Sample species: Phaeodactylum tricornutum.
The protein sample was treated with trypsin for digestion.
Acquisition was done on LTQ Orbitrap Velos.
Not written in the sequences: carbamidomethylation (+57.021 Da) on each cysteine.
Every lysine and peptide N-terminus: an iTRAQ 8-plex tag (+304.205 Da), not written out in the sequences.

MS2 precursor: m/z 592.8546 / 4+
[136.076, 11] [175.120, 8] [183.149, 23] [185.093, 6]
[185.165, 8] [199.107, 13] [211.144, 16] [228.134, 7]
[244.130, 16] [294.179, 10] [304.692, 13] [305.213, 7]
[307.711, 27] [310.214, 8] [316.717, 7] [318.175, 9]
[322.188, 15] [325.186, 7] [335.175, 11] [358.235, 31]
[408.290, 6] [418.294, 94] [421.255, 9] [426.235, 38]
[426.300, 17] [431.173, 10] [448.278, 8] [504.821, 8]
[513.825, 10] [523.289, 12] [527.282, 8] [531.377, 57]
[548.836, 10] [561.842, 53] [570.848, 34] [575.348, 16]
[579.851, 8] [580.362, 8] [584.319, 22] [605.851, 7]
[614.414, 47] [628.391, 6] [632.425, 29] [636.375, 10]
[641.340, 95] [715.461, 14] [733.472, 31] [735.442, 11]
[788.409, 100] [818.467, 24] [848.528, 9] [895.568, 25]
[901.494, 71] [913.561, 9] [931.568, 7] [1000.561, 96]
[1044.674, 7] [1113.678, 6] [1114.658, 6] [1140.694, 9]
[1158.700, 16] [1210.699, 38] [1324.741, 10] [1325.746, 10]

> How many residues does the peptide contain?
The peptide is 18 residues long.

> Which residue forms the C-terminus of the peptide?
Arginine, written R.

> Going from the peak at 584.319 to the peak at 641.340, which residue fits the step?
gap=57.021; residue=glycine (G); residue mass=57.021

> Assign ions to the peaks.
175.12 = y1, 322.19 = y2, 421.26 = y3, 584.32 = y4, 641.34 = y5, 788.41 = y6, 901.49 = y7, 1000.56 = y8, 1210.70 = y10, 605.85 = y10²⁺, 1324.74 = y11, 818.47 = y14²⁺, 418.29 = b1, 531.38 = b2, 632.43 = b3, 733.47 = b4, 931.57 = b6, 1044.67 = b7, 1158.70 = b8, 614.41 = b3-H2O, 715.46 = b4-H2O, 913.56 = b6-H2O, 1140.69 = b8-H2O, 183.15 = internal PI-CO, 199.11 = internal TP, 211.14 = internal PI, 228.13 = internal LN, 310.21 = internal PIV, 325.19 = internal LNP, 426.24 = internal PTLN, 523.29 = internal PTLNP, 636.38 = internal PTLNPI, 136.08 = imm. Y, 305.21 = intact tag, 1325.75 = y11 isotope

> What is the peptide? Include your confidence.
LITTPTLNPIVIFGYVFR, 0.99

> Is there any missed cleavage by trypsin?
Zero.

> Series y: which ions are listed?
y1, y2, y3, y4, y5, y6, y7, y8, y10, y11 and y14.